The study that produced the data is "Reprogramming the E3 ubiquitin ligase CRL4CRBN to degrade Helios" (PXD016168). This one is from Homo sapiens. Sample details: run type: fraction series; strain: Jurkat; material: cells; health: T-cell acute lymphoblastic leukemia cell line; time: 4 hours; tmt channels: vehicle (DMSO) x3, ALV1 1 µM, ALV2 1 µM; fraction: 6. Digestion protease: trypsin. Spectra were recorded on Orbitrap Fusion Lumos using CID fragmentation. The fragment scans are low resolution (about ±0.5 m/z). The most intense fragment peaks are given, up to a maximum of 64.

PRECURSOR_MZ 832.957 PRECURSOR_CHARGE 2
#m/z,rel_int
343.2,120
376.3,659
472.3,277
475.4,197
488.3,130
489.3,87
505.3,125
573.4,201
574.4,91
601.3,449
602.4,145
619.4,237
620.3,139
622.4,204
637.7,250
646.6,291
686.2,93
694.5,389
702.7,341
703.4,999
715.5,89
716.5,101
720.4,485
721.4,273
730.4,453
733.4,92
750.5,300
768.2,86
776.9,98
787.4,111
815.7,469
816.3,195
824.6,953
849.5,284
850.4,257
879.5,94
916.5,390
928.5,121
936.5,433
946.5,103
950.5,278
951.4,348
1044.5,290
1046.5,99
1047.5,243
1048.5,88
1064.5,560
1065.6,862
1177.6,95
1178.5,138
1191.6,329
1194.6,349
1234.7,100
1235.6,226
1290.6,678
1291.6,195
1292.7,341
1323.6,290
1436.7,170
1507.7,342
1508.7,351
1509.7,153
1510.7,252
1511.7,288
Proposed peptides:
1. LFIGGLNTETNEK(tmt) - 99%
Mods: a TMT 6/10/11-plex tag on K13 | Explained intensity: 29% | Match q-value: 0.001 | Residues the ladder does not order: L1-I3
Matched peaks: y1 376.3 | b5 488.3 | y2 505.3 | a6 573.4 | b6 601.3 | b6 isotope 602.4 | y3 619.4 | y10 2+ 646.6 | b7 715.5 | y4 720.4 | y4 isotope 721.4 | b8 816.3 | y5 849.5 | b9-NH3 928.5 | y6 950.5 | b10 1046.5 | y7-NH3 1047.5 | y7-NH3 isotope 1048.5 | y7 1064.5 | y8 1177.6 | y9 1234.7